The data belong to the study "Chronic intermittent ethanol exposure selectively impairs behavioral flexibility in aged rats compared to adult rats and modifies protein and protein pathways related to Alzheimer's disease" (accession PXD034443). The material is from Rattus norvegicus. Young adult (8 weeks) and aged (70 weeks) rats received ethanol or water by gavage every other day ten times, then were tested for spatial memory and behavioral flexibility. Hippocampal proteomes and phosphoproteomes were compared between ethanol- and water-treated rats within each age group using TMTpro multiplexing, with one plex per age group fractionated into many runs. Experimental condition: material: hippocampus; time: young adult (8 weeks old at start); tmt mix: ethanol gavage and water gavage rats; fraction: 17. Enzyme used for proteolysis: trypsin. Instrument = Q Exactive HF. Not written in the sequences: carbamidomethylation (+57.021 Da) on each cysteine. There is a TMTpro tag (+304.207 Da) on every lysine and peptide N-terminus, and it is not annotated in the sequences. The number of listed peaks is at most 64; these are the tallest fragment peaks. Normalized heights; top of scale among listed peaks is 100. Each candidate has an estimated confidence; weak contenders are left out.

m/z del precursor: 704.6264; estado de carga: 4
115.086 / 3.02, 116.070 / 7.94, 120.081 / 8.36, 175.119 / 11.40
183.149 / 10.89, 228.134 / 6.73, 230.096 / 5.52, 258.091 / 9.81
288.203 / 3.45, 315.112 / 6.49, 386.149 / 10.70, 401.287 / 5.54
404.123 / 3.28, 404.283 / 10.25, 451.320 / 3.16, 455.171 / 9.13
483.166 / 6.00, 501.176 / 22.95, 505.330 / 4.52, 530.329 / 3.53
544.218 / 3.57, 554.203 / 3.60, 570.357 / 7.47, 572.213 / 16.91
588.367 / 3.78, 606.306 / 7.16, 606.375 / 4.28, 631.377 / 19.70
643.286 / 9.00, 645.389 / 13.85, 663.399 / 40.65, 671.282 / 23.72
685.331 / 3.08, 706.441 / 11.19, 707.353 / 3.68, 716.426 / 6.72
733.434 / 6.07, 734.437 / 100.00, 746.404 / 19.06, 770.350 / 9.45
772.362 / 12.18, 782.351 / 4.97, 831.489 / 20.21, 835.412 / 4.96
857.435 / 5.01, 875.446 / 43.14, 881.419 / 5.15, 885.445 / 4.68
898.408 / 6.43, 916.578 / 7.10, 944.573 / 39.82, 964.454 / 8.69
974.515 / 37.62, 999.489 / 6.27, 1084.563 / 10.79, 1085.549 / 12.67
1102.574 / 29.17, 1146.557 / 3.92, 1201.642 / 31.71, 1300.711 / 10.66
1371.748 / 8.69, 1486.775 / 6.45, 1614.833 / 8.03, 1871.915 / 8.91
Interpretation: VTTGAPIPCGADAVVQVEDTELIR
Reliability: high, 99%
Formula: C115[13C]7H204N30[15N]2O41S | Calculated monoisotopic mass: 2814.4758 Da | Error: +0.2 ppm | Bonds covered: 20 of 23 | Protein: Gephyrin (Gphn, Q03555) | Taxon: Rattus norvegicus | Precursor neutral mass: 2814.476 Da | Order not shown by the fragments: P8-A11
Ions assigned:
* 175.119 = y(1)
* 228.134 = int VQ
* 230.096 = int PC-CO
* 258.091 = int PC
* 288.203 = y(2)
* 315.112 = int PCG
* 386.149 = int PCGA
* 401.287 = y(3)
* 404.123 = int CGAD
* 404.283 = b(1)
* 501.176 = int PCGAD
* 505.330 = b(2)
* 530.329 = y(4)
* 572.213 = int PCGADA
* 588.367 = b(3)-H2O
* 606.375 = b(3)
* 631.377 = y(5)
* 645.389 = b(4)-H2O
* 663.399 = b(4)
* 706.441 = a(5)
* 716.426 = b(5)-H2O
* 734.437 = b(5)
* 746.404 = y(6)
* 831.489 = b(6)
* 857.435 = y(7)-H2O
* 875.446 = y(7)
* 916.578 = a(7)
* 944.573 = b(7)
* 974.515 = y(8)
* 1084.563 = y(9)-H2O
* 1085.549 = y(9)-NH3
* 1102.574 = y(9)
* 1300.711 = y(11)
* 1371.748 = y(12)
* 1486.775 = y(13)
* 1614.833 = b(14)
* 1871.915 = y(17)